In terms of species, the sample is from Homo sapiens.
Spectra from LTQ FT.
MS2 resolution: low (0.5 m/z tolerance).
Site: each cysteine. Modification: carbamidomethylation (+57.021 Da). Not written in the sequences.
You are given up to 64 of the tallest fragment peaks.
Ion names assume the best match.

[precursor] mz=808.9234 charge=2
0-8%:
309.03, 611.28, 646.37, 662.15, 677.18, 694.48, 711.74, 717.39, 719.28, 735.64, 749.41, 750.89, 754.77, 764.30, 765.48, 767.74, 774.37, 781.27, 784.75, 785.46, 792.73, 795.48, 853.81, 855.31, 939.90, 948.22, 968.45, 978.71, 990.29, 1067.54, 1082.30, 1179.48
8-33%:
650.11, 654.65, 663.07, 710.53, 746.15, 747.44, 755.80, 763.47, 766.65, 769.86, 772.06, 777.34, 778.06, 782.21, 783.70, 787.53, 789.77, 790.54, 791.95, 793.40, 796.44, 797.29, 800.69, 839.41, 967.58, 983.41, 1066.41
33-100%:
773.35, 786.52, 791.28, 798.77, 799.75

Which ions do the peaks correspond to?
611.28 is y5 | 710.53 is y6 +V | 839.41 is y7 +E | 983.41 is y8 +K[Oxidation] | 663.07 is y11 2+ +EIV | 799.75 is prec-H2O 2+

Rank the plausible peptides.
{"YEEIVK[Oxidation]EVSTYIK": 0.98}

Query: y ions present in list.
y5, y6, y7, y8 and y11.

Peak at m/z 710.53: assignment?
Peak at m/z 710.53, assigned y6: the last 6 residues (VSTYIK), charge 1+.